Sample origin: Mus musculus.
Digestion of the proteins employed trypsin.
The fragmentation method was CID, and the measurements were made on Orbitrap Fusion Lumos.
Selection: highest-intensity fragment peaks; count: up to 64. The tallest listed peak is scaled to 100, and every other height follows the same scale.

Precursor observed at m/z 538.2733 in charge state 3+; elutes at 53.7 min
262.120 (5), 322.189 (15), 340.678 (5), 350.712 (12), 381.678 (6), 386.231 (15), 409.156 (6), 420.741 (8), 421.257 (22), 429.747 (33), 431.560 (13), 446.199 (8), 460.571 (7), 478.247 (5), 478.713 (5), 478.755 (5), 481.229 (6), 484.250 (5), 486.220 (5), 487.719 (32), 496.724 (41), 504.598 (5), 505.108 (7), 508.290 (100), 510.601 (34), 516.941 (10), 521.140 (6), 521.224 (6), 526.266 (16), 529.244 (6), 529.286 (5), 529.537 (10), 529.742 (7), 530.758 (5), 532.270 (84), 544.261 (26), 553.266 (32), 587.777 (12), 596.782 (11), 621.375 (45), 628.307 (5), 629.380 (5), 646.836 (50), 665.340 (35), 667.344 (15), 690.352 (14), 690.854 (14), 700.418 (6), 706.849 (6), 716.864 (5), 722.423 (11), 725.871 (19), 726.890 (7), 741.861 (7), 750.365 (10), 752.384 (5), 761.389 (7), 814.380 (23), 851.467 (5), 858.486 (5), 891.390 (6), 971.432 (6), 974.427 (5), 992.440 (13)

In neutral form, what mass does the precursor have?
Result 1611.798 Da; calc: (m/z − 1.00728) × 3.

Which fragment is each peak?
322.189 (y2+ +FR), 421.257 (y3+ +V), 508.290 (y4+ +S), 621.375 (y5+ +L), 722.423 (y6+ +T), 851.467 (y7+ +E), 706.849 (y11++), 750.365 (y12++ +S), 381.678 (b6++), 891.390 (b7+ +E), 446.199 (b7++), 992.440 (b8+ +T), 496.724 (b8++), 553.266 (b9++ +L), 596.782 (b10++ +S), 974.427 (b8-H2O+), 487.719 (b8-H2O++), 544.261 (b9-H2O++), 587.777 (b10-H2O++), 516.941 (precursor-CH4SO+++), 532.270 (precursor-H2O+++)

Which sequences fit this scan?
{"ISREEM[Oxidation]ETLSVFR": "99%"}

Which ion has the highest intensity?
Peak at m/z 508.290, assigned y4+: the last 4 residues (SVFR), charge 1+.

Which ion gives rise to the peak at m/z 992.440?
You are looking at b8+ at m/z 992.440, which corresponds to the first 8 residues (ISREEMET), charge 1+.